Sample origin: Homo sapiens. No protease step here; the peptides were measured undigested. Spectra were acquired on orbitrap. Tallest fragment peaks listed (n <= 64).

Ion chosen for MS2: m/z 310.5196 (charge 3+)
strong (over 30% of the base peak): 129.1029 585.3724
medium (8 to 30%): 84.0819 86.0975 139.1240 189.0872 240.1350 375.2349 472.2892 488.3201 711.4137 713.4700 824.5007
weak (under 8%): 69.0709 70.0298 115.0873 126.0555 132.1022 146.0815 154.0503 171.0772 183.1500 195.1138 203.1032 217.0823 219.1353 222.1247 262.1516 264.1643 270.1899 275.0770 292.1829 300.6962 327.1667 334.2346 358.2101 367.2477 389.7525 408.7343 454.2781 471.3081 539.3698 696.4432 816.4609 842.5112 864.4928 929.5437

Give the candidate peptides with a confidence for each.
SEKPLRSI (0.99)

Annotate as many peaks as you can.
84.0819 immonium K-17 | 86.0975 immonium L/I | 132.1022 y1 | 189.0872 a2 | 217.0823 b2 | 219.1353 y2 | 327.1667 b3-18 | 358.2101 y3-17 | 367.2477 PLR internal | 375.2349 y3 | 454.2781 PLRS internal | 488.3201 y4 | 585.3724 y5 | 696.4432 y6-17 | 711.4137 b6 | 713.4700 y6 | 824.5007 y7-18 | 842.5112 y7 | 929.5437 p

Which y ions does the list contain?
y1, y2, y3, y4, y5, y6 and y7.

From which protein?
Eukaryotic translation initiation factor 3 subunit D (EIF3D, O15371), residues 213 to 220.